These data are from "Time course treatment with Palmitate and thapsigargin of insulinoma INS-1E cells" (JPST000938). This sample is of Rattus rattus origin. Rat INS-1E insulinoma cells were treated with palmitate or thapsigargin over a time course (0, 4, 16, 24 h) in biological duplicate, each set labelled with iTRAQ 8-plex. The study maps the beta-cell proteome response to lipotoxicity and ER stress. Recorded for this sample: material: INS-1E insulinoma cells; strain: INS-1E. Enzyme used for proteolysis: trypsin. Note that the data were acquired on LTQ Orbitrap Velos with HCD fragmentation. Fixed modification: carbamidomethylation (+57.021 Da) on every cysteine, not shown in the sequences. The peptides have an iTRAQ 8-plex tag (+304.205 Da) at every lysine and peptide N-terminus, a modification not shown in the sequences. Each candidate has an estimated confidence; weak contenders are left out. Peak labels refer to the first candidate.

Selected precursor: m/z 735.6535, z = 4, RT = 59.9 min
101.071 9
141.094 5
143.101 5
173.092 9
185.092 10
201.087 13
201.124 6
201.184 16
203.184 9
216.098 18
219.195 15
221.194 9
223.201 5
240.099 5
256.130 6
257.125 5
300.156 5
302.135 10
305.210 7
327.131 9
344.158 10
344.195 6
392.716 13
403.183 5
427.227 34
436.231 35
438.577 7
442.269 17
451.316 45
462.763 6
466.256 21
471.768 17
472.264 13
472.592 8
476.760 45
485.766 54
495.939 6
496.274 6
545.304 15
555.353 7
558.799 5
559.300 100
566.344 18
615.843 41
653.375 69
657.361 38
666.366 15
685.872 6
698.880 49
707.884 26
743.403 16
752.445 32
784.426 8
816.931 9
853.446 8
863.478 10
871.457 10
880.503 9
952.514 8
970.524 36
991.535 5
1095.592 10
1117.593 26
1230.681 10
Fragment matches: 101.07 -> Imm-Q, 173.09 -> internal-TA, 201.09 -> internal-AE, 201.12 -> internal-IS, 216.10 -> internal-SQ, 257.13 -> internal-QQ, 300.16 -> internal-AEV, 302.14 -> internal-DSV, 305.21 -> whole tag, 344.16 -> internal-SQQ, 392.72 -> b4 2+, 403.18 -> internal-TTAE, 427.23 -> b5-H2O 2+, 436.23 -> b5 2+, 442.27 -> b1, 451.32 -> y1, 476.76 -> b6-H2O 2+, 485.77 -> b6 2+, 496.27 -> y6-NH3 2+, 555.35 -> b2, 559.30 -> b7 2+, 566.34 -> y2, 615.84 -> b8 2+, 653.38 -> y3, 657.36 -> b9-H2O 2+, 666.37 -> b9 2+, 707.88 -> b10-H2O 2+, 743.40 -> b11-H2O 2+, 752.45 -> y4, 784.43 -> b4, 816.93 -> b12 2+, 853.45 -> b5-H2O, 863.48 -> y5-NH3, 871.46 -> b5, 880.50 -> y5, 952.51 -> b6-H2O, 970.52 -> b6, 991.54 -> y6-NH3, 1095.59 -> y7, 1117.59 -> b7, 1230.68 -> b8
Possible peptides:
1) HINDSVFLTTAEVISQQVSDK: 0.99
Mods: only the fixed ones
Monoisotopic mass: 2938.5861 Da
Mass error: -0.4 ppm
Matched intensity: 77%
Cleavages seen: 15 of 20
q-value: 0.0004